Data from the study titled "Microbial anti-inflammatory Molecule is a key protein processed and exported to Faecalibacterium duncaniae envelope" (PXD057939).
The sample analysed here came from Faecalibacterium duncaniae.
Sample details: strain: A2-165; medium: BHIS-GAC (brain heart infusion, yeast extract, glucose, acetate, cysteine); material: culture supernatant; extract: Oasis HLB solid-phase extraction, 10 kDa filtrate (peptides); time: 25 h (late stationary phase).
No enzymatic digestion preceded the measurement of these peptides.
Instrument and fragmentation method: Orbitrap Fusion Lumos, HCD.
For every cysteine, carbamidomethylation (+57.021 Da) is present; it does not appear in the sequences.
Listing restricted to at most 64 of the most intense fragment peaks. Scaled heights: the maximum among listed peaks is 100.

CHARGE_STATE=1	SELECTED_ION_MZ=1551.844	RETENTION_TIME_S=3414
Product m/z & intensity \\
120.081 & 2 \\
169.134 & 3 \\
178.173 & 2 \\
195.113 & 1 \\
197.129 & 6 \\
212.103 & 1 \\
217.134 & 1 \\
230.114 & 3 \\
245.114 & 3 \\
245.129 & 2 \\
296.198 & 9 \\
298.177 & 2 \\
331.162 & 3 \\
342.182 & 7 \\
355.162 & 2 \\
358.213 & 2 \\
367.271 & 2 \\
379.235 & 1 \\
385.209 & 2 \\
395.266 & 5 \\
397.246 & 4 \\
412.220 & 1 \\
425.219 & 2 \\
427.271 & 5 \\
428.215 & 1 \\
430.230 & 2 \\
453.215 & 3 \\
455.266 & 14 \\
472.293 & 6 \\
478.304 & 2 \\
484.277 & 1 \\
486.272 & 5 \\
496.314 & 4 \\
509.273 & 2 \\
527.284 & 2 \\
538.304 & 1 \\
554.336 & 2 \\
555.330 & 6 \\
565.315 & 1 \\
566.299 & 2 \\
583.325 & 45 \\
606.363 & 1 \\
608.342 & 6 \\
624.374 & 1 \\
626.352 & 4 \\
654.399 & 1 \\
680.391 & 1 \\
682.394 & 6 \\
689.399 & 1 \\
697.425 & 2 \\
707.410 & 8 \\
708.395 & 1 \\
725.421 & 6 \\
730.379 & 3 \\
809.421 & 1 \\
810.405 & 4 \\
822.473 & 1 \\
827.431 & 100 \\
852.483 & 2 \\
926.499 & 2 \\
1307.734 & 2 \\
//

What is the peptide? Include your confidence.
{"TQTPVVVPPFLQPE": "99%"}

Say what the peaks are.
120.081 immonium F | 169.134 internal PV-CO | 195.113 internal PP | 197.129 internal PV | 217.134 internal PF-CO | 230.114 b2 | 245.114 y2 | 245.129 internal PF | 296.198 internal PVV | 298.177 internal TPV | 331.162 b3 | 342.182 internal PPF | 355.162 y3-H2O | 358.213 internal PFL | 395.266 internal PVVV | 397.246 internal TPVV | 428.215 b4 | 455.266 internal PPFL | 486.272 internal PFLQ | 527.284 b5 | 583.325 internal PPFLQ | 626.352 b6 | 697.425 a7 | 707.410 b7-H2O | 708.395 b7-NH3 | 725.421 b7 | 730.379 y6 | 809.421 y7-H2O | 810.405 y7-NH3 | 822.473 b8 | 827.431 y7 | 926.499 y8 | 1307.734 b12

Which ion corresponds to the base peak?
Ion: y7. m/z: 827.431. Corresponds to the last 7 residues (PPFLQPE), charge 1+.

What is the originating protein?
Beta-casein (CSN2, P02666, Bos taurus), residues 93 to 106.